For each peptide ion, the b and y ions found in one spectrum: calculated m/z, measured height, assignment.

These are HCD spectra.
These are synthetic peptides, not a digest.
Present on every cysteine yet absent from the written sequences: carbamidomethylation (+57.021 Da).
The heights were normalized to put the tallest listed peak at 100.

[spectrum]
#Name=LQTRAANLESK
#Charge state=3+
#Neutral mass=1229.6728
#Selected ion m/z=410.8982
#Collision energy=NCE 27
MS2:
Peak: 559.302 / 100 (y10^2+)
Peak: 495.272 / 100 (y9^2+)
Peak: 234.145 / 32 (y2)
Peak: 755.416 / 9 (b7)
Peak: 242.150 / 9 (b2)
Peak: 147.113 / 8 (y1)
Peak: 476.271 / 5 (y4)
Peak: 590.314 / 4 (y5)
Peak: 444.749 / 3 (y8^2+)
Peak: 363.187 / 3 (y3)
Peak: 378.212 / 3 (b7^2+)
Peak: 732.389 / 2 (y7)
Peak: 661.352 / 2 (y6)
Peak: 641.373 / 2 (b6)
Peak: 250.153 / 1 (b4^2+)
Peak: 434.754 / 1 (b8^2+)
Peak: 499.299 / 1 (b4)
Peak: 570.336 / 1 (b5)

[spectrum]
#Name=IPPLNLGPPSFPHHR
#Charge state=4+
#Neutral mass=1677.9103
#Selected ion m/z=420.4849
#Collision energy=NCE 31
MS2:
Peak: 546.290 / 100 (y4)
Peak: 535.324 / 93 (b5)
Peak: 487.751 / 85 (y8^2+)
Peak: 439.225 / 73 (y7^2+)
Peak: 877.443 / 56 (y7)
Peak: 780.390 / 33 (y6)
Peak: 175.119 / 26 (y1)
Peak: 308.197 / 19 (b3)
Peak: 211.144 / 19 (b2)
Peak: 693.358 / 18 (y5)
Peak: 312.178 / 18 (y2)
Peak: 516.262 / 18 (y9^2+)
Peak: 273.648 / 17 (y4^2+)
Peak: 449.237 / 15 (y3)
Peak: 325.503 / 14 (y8^3+)
Peak: 421.281 / 12 (b4)
Peak: 705.429 / 9 (b7)
Peak: 390.699 / 9 (y6^2+)
Peak: 347.183 / 8 (y5^2+)
Peak: 225.122 / 7 (y3^2+)
Peak: 648.408 / 3 (b6)
Peak: 382.205 / 3 (y10^3+)
Peak: 974.495 / 3 (y8)
Peak: 1031.517 / 2 (y9)
Peak: 293.152 / 2 (y7^3+)
Peak: 686.368 / 1 (y12^2+)
Peak: 522.616 / 1 (y14^3+)
Peak: 572.804 / 1 (y10^2+)
Peak: 629.826 / 1 (y11^2+)
Peak: 156.593 / 1 (y2^2+)

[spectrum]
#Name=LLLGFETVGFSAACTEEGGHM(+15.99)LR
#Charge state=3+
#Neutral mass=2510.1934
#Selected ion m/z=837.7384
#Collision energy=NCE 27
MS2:
Peak: 227.175 / 100 (b2)
Peak: 819.854 / 100 (y15^2+)
Peak: 1086.478 / 58 (y20^2+)
Peak: 919.912 / 50 (y17^2+)
Peak: 984.433 / 40 (y18^2+)
Peak: 1143.020 / 38 (y21^2+)
Peak: 869.388 / 36 (y16^2+)
Peak: 717.809 / 25 (y13^2+)
Peak: 791.343 / 19 (y14^2+)
Peak: 1057.967 / 18 (y19^2+)
Peak: 1205.504 / 18 (y10)
Peak: 686.340 / 18 (y6)
Peak: 1045.473 / 16 (y9)
Peak: 815.383 / 16 (y7)
Peak: 629.319 / 12 (y5)
Peak: 1276.541 / 12 (y11)
Peak: 674.293 / 12 (y12^2+)
Peak: 1434.610 / 11 (y13)
Peak: 340.259 / 11 (b3)
Peak: 175.119 / 10 (y1)
Peak: 944.425 / 10 (y8)
Peak: 397.281 / 8 (b4)
Peak: 1638.700 / 8 (y15)
Peak: 638.774 / 8 (y11^2+)
Peak: 603.255 / 8 (y10^2+)
Peak: 1347.578 / 7 (y12)
Peak: 544.349 / 6 (b5)
Peak: 673.392 / 6 (b6)
Peak: 435.238 / 5 (y3)
Peak: 572.297 / 5 (y4)
Peak: 288.203 / 4 (y2)
Peak: 774.440 / 3 (b7)
Peak: 930.529 / 3 (b9)

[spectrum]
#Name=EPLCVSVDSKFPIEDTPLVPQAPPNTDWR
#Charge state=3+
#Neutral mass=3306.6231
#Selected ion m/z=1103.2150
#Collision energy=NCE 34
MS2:
Peak: 1181.570 / 100 (y10)
Peak: 885.421 / 48 (y7)
Peak: 361.198 / 44 (y2)
Peak: 956.458 / 19 (y8)
Peak: 1490.775 / 12 (y13)
Peak: 591.289 / 11 (y10^2+)
Peak: 443.214 / 10 (y7^2+)
Peak: 340.187 / 9 (b3)
Peak: 175.119 / 8 (y1)
Peak: 1212.112 / 8 (b22^2+)
Peak: 1472.745 / 8 (b13)
Peak: 227.103 / 8 (b2)
Peak: 1262.609 / 6 (b11)
Peak: 900.413 / 5 (b8)
Peak: 1280.638 / 5 (y11)
Peak: 1084.517 / 5 (y9)
Peak: 918.450 / 4 (y16^2+)
Peak: 500.217 / 4 (b4)
Peak: 788.369 / 4 (y6)
Peak: 909.435 / 4 (b16^2+)
Peak: 599.286 / 3 (b5)

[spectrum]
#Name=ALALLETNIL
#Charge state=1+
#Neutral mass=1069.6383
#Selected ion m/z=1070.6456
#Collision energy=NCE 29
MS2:
Peak: 369.250 / 100 (b4)
Peak: 256.166 / 72 (b3)
Peak: 482.334 / 41 (b5)
Peak: 611.376 / 29 (b6)
Peak: 939.551 / 25 (b9)
Peak: 826.467 / 19 (b8)
Peak: 185.128 / 18 (b2)
Peak: 712.424 / 14 (b7)
Peak: 245.186 / 3 (y2)
Peak: 460.277 / 3 (y4)
Peak: 702.403 / 2 (y6)
Peak: 589.319 / 2 (y5)
Peak: 359.229 / 1 (y3)
Peak: 815.487 / 1 (y7)

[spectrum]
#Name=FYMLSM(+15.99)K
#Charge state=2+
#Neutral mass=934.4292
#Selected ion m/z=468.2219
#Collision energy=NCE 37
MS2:
Peak: 381.180 / 100 (y3)
Peak: 294.148 / 59 (y2)
Peak: 625.305 / 55 (y5)
Peak: 494.264 / 43 (y4)
Peak: 311.139 / 38 (b2)
Peak: 147.113 / 33 (y1)
Peak: 788.368 / 11 (y6)

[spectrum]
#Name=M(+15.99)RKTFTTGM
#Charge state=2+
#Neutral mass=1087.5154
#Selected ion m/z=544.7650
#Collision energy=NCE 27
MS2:
Peak: 441.729 / 100 (b7^2+)
Peak: 781.403 / 69 (b6)
Peak: 207.080 / 66 (y2)
Peak: 150.058 / 63 (y1)
Peak: 470.239 / 56 (b8^2+)
Peak: 308.127 / 56 (y3)
Peak: 680.355 / 49 (b5)
Peak: 939.472 / 26 (b8)
Peak: 409.175 / 24 (y4)
Peak: 533.286 / 24 (b4)
Peak: 882.450 / 20 (b7)

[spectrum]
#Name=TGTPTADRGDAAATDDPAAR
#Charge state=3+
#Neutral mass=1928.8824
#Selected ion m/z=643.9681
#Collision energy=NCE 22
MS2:
Peak: 644.300 / 100 (y6)
Peak: 643.802 / 35 (b14^2+)
Peak: 643.808 / 35 (y13^2+)
Peak: 414.246 / 3 (y4)
Peak: 745.348 / 2 (y7)
Peak: 373.177 / 1 (y7^2+)
Peak: 701.316 / 1 (b15^2+)
Peak: 701.321 / 1 (y14^2+)
Peak: 486.723 / 1 (b10^2+)
Peak: 593.278 / 1 (b13^2+)
Peak: 529.262 / 1 (b6)
Peak: 529.273 / 1 (y5)
Peak: 816.385 / 1 (y8)
Peak: 557.760 / 1 (b12^2+)
Peak: 972.438 / 1 (b10)
Peak: 887.422 / 1 (y9)
Peak: 758.829 / 1 (b16^2+)
Peak: 522.241 / 1 (b11^2+)
Peak: 444.215 / 1 (y9^2+)
Peak: 175.119 / 1 (y1)
Peak: 207.627 / 1 (y4^2+)
Peak: 260.124 / 1 (b3)

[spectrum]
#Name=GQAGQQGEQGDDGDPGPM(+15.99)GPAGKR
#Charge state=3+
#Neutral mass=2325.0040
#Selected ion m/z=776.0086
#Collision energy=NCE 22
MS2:
Peak: 492.258 / 100 (y10^2+)
Peak: 1070.969 / 49 (y22^2+)
Peak: 1035.451 / 44 (y21^2+)
Peak: 878.881 / 39 (y18^2+)
Peak: 186.087 / 36 (b2)
Peak: 942.911 / 30 (y19^2+)
Peak: 1343.509 / 21 (b14)
Peak: 257.124 / 17 (b3)
Peak: 983.509 / 12 (y10)
Peak: 442.204 / 11 (b5)
Peak: 721.820 / 9 (y15^2+)
Peak: 1006.940 / 9 (y20^2+)
Peak: 570.263 / 8 (b6)
Peak: 578.282 / 6 (y12^2+)
Peak: 635.796 / 5 (y13^2+)
Peak: 850.371 / 5 (y17^2+)
Peak: 785.849 / 4 (y16^2+)
Peak: 415.221 / 3 (y8^2+)